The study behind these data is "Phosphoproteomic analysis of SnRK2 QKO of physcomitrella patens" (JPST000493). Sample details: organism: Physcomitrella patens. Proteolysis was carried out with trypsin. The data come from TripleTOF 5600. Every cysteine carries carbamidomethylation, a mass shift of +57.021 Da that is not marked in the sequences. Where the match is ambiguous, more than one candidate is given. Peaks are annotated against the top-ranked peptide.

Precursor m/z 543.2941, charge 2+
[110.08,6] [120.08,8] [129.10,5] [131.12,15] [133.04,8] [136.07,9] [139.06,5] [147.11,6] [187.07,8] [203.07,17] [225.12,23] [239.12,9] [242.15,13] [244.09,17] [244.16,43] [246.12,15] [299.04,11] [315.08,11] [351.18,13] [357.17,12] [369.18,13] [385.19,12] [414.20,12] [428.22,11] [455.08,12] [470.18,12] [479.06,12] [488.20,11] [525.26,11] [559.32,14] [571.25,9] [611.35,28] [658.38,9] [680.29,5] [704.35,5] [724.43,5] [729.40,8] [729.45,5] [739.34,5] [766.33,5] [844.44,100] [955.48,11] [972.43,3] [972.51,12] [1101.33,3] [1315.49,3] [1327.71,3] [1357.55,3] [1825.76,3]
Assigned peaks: 147.11 (y1 +K), 244.16 (y2 +P), 658.38 (y6), 844.44 (y8 +DA), 972.51 (y9 +Q), 242.15 (b2 +IQ), 357.17 (b3 +D), 428.22 (b4 +A), 129.10 (y1-H2O), 955.48 (y9-NH3), 225.12 (b2-NH3), 203.07 (int(DS)), 244.09 (int(QD)), 414.20 (int(QDAV))
Peptide: IQDAVDSIPK, 99%
Mods: none | Chemical formula: C47H80N12O17 | Calculated mass: 1084.5764 Da